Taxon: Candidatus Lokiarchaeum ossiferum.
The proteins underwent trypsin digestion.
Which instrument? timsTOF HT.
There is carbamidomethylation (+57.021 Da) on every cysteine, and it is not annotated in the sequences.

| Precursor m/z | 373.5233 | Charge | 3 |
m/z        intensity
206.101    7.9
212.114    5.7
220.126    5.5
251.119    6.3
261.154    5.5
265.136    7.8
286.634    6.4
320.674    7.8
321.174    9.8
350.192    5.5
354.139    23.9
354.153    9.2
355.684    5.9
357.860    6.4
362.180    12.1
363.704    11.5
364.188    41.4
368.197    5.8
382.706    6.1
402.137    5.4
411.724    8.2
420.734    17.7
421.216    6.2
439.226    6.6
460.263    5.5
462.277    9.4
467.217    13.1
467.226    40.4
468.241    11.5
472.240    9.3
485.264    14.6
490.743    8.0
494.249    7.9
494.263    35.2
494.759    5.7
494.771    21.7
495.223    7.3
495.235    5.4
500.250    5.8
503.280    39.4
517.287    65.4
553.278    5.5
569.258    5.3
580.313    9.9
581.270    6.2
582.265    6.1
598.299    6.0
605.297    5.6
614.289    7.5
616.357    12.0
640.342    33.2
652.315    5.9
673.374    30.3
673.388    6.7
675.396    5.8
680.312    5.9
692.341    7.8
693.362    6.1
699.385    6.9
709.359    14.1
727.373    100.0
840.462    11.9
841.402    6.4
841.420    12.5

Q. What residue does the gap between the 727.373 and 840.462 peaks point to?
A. A gap of 113.089 fits leucine or isoleucine (L/I), residue mass 113.084.

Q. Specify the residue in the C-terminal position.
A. Lysine, symbol K.

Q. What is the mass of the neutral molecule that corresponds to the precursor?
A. Evaluating 3 × (m/z − 1.00728) gives 1117.548 Da.

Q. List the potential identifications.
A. MFLSHEINK (prob. 0.99)

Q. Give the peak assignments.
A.
y2 261.154
y4 503.280
y5 640.342
y5 2+ 320.674
y6 727.373
y6 2+ 364.188
y7 840.462
y7 2+ 420.734
y8 2+ 494.263
y4-H2O 485.264
y6-H2O 709.359
y6-NH3 2+ 355.684
y7-H2O 2+ 411.724
a2 251.119
internal SHE 354.139
internal LSHE 467.226